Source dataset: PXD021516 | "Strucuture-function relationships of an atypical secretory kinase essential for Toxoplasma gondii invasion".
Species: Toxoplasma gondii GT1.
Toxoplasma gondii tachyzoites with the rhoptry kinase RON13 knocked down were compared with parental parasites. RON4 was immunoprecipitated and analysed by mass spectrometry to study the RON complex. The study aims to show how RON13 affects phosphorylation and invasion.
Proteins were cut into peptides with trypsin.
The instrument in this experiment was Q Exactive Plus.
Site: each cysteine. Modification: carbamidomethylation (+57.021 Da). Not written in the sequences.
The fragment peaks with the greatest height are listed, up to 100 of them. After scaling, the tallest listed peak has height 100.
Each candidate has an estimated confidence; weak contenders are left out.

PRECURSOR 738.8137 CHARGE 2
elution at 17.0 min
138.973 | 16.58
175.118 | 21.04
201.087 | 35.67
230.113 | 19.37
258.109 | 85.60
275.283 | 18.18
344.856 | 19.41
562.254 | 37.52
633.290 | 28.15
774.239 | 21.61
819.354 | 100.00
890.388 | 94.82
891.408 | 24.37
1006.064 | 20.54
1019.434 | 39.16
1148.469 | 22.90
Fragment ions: 175.118 (y1 +R); 562.254 (y6); 633.290 (y7 +A); 819.354 (y9 +GE); 890.388 (y10 +A); 1019.434 (y11 +E); 1148.469 (y12 +E); 258.109 (b3 +AGE); 230.113 (a3); 201.087 (EA internal)
ID: AGEAEEAGEAGGASDR (0.99)
Theoretical neutral mass: 1475.6124 Da
Bonds covered: 8 of 15